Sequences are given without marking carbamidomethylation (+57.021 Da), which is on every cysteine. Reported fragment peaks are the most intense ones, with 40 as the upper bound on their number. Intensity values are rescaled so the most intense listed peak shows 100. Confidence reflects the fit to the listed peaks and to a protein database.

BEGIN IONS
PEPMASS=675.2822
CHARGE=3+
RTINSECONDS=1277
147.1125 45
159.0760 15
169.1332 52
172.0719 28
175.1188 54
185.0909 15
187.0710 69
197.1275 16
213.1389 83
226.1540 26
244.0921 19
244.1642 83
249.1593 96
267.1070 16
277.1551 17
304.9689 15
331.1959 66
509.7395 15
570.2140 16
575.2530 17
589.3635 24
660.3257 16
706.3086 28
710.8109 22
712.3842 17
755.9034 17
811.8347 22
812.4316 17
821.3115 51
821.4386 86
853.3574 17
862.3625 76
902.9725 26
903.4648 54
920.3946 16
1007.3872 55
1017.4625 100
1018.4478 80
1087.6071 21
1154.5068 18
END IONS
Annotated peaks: y1 +K (147.1125) | y2 +P (244.1642) | y3 +S (331.1959) | y6 +MED (706.3086) | y8 +VD (920.3946) | y9 +P (1017.4625) | y10 +H (1154.5068) | y12(2+) +HE (710.8109) | y14(2+) +SD (811.8347) | y15(2+) +T (862.3625) | b3 +GGG (172.0719) | b10 (1007.3872) | y2-H2O (226.1540) | y15-H2O(2+) (853.3574) | int(GGE) (244.0921)
Top hit: GGGETSDHEHPVDMEDSPK (prob. 99%)
Modifications: none; Precursor mass error: +1.1 ppm; Cleavages seen: 11 of 18; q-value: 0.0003; Species: Dreissena polymorpha; Residues the ladder does not order: S6-D7, H8-E9, V12-D13, M14-D16

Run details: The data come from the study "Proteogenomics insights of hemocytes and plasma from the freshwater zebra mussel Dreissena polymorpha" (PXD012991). Source organism: Dreissena polymorpha. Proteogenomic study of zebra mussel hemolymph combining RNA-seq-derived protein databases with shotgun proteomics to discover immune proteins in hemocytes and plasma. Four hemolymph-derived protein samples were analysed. The proteins were cleaved with trypsin. Analysis was carried out on Q Exactive.